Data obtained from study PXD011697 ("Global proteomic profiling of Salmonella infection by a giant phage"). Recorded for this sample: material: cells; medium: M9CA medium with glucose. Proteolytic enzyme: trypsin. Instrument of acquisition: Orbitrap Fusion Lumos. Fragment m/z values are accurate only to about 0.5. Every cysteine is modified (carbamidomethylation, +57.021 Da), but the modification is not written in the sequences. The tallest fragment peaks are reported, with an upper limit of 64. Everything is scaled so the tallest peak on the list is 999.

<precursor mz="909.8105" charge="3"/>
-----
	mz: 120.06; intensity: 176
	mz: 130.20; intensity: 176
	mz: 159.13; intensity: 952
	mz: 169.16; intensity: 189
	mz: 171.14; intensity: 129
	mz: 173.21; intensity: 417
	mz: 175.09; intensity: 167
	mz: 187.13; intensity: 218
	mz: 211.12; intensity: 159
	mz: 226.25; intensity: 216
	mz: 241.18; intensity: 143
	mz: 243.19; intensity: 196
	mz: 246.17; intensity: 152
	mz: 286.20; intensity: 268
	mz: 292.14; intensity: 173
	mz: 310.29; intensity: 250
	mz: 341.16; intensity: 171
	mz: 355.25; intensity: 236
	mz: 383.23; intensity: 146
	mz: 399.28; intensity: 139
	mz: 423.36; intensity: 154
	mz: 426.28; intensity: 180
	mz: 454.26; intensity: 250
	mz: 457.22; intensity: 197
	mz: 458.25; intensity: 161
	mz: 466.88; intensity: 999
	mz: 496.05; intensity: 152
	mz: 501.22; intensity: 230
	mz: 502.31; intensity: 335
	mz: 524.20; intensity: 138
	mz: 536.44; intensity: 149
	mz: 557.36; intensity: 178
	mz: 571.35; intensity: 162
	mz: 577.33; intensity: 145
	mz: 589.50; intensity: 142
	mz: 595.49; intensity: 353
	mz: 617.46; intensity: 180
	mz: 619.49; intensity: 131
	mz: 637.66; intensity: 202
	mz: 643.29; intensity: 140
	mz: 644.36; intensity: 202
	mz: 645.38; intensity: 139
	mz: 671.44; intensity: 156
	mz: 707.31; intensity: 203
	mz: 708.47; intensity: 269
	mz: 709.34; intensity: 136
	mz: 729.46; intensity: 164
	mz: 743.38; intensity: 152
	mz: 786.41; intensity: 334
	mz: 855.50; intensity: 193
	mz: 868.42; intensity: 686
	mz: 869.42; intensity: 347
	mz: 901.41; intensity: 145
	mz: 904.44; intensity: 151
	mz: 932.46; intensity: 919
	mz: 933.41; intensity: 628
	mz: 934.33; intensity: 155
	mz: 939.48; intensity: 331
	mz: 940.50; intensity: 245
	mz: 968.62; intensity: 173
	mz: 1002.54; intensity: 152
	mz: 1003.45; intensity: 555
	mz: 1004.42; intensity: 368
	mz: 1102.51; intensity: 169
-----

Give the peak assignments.
y1 = 175.09, y2 = 246.17, y6 = 707.31, y8 = 932.46, y8++ = 466.88, y9 = 1003.45, y9++ = 502.31, y10 = 1102.51, b2 = 173.21, b3 = 286.20, b4 = 383.23, b6 = 595.49, b7 = 708.47, imm. W = 159.13, y8 iso1 = 933.41, y9 iso1 = 1004.42

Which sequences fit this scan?
TAIPLVLLTM(ox)AIGEWVAPQGEQM(ox)AR - 0.99

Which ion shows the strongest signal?
For m/z 466.88, the assignment is y8++: the last 8 residues (PQGEQMAR), charge 2+.